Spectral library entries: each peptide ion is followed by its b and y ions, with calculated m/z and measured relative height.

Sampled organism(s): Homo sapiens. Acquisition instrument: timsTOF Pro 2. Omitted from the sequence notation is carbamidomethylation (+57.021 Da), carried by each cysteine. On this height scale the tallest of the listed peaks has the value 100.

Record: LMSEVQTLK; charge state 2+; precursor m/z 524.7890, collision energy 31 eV
    332.164, 33 "b3"
    361.245, 26 "y3"
    489.303, 48 "y4"
    588.372, 42 "y5"
    688.333, 5 "b6"
    717.414, 33 "y6"
    804.446, 100 "y7"
    935.487, 41 "y8"

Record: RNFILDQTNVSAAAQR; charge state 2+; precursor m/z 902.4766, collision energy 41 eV
    644.388, 100 "b5"
    702.389, 82 "y7"
    759.415, 82 "b6"
    887.473, 36 "b7"
    1045.538, 72 "y10"
    1386.734, 38 "y13"

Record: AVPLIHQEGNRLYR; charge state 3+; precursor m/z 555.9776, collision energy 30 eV
    381.250, 24 "b4"
    454.241, 52 "y7^2"
    518.270, 70 "y8^2"
    586.800, 57 "y9^2"
    643.342, 98 "y10^2"
    699.884, 77 "y11^2"
    748.410, 100 "y12^2"

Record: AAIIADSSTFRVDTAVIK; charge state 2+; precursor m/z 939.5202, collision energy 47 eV
    359.265, 69 "y3"
    430.302, 51 "y4"
    531.350, 78 "y5"
    642.346, 100 "b7"
    646.377, 82 "y6"
    745.445, 62 "y7"
    901.547, 14 "y8"
    977.494, 49 "b10"
    1048.615, 45 "y9"
    1149.663, 47 "y10"
    1347.690, 84 "b13"
    1509.791, 59 "y14"
    1519.775, 34 "b15"

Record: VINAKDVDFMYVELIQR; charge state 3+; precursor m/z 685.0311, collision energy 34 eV
    303.178, 64 "y2"
    327.203, 61 "b3"
    416.262, 36 "y3"
    526.335, 43 "b5"
    529.346, 62 "y4"
    567.287, 99 "b10^2"
    641.362, 19 "b6"
    648.818, 42 "b11^2"
    658.388, 100 "y5"
    698.352, 44 "b12^2"
    740.430, 47 "b7"
    757.457, 87 "y6"
    762.874, 59 "b13^2"
    828.427, 70 "y13^2"
    855.457, 68 "b8"
    920.520, 74 "y7"
    920.967, 36 "y15^2"
    1002.525, 38 "b9"
    1051.560, 15 "y8"
    1133.566, 34 "b10"
    1296.629, 34 "b11"
    1313.656, 30 "y10"
    1524.740, 64 "b13"

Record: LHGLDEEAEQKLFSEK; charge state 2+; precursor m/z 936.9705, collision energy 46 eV
    251.150, 97 "b2"
    510.256, 100 "y4"
    623.340, 31 "y5"
    665.325, 54 "b6"
    794.368, 64 "b7"
    1452.685, 62 "y12"
    1622.791, 31 "y14"

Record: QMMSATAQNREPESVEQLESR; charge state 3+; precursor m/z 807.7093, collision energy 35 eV
    260.106, 65 "b2"
    391.194, 30 "y3"
    478.179, 48 "b4"
    504.278, 31 "y4"
    587.291, 100 "y10^2"
    650.264, 68 "b6"
    737.824, 21 "b13^2"
    761.379, 32 "y6"
    786.884, 76 "y13^2"
    850.914, 70 "y14^2"
    860.447, 65 "y7"
    886.432, 69 "y15^2"
    936.956, 55 "y16^2"
    947.479, 42 "y8"
    972.474, 78 "y17^2"
    1015.967, 46 "b18^2"
    1015.991, 71 "y18^2"
    1076.522, 32 "y9"
    1081.511, 29 "y19^2"
    1147.031, 62 "y20^2"
    1173.575, 41 "y10"

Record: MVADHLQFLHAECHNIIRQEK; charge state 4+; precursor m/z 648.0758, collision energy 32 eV
    231.116, 44 "b2"
    398.195, 51 "b7^2"
    471.729, 65 "b8^2"
    528.271, 49 "b9^2"
    560.315, 31 "y4"
    599.311, 36 "y9^2"
    632.319, 54 "b11^2"
    667.323, 46 "b6"
    673.399, 63 "y5"
    699.351, 100 "y11^2"
    767.881, 54 "y12^2"
    776.855, 46 "b13^2"
    786.483, 28 "y6"
    795.382, 33 "b7"
    824.423, 25 "y13^2"
    845.385, 42 "b14^2"
    897.957, 51 "y14^2"
    900.526, 31 "y7"
    942.450, 39 "b8"
    961.986, 35 "y15^2"
    1018.528, 35 "y16^2"
    1055.534, 32 "b9"
    1197.616, 72 "y9"
    1326.658, 17 "y10"

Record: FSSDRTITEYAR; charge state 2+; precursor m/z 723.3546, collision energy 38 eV
    409.219, 64 "y3"
    538.262, 64 "y4"
    593.268, 31 "b5"
    639.310, 100 "y5"
    752.394, 55 "y6"
    807.400, 42 "b7"
    853.441, 67 "y7"
    908.447, 37 "b8"
    1037.490, 47 "b9"
    1200.553, 36 "b10"
    1271.590, 37 "b11"

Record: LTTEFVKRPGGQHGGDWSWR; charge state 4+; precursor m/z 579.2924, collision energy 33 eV
    448.230, 41 "y3"
    500.723, 40 "y8^2"
    564.752, 38 "y9^2"
    634.310, 57 "y4"
    670.300, 33 "y12^2"
    748.351, 41 "y13^2"
    749.337, 25 "y5"
    806.358, 33 "y6"
    812.398, 100 "y14^2"
    861.932, 27 "y15^2"
    863.379, 68 "y7"
    935.466, 34 "y16^2"
    975.562, 24 "b8"
    999.988, 5 "y17^2"
    1000.438, 29 "y8"
    1050.512, 5 "y18^2"
    1339.593, 28 "y12"

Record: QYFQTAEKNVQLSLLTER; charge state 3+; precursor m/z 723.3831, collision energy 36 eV
    439.198, 34 "b3"
    518.293, 92 "y4"
    567.256, 29 "b4"
    605.299, 33 "b10^2"
    631.377, 30 "y5"
    650.883, 58 "y11^2"
    669.328, 100 "b11^2"
    715.404, 39 "y12^2"
    718.409, 49 "y6"
    739.341, 27 "b6"
    750.923, 98 "y13^2"
    801.446, 58 "y14^2"
    831.493, 92 "y7"
    865.476, 12 "y15^2"
    868.384, 27 "b7"
    939.010, 41 "y16^2"
    959.552, 49 "y8"
    996.479, 43 "b8"
    1020.542, 25 "y17^2"
    1058.620, 37 "y9"
    1110.521, 64 "b9"
    1172.663, 28 "y10"
    1209.590, 16 "b10"
    1300.758, 16 "y11"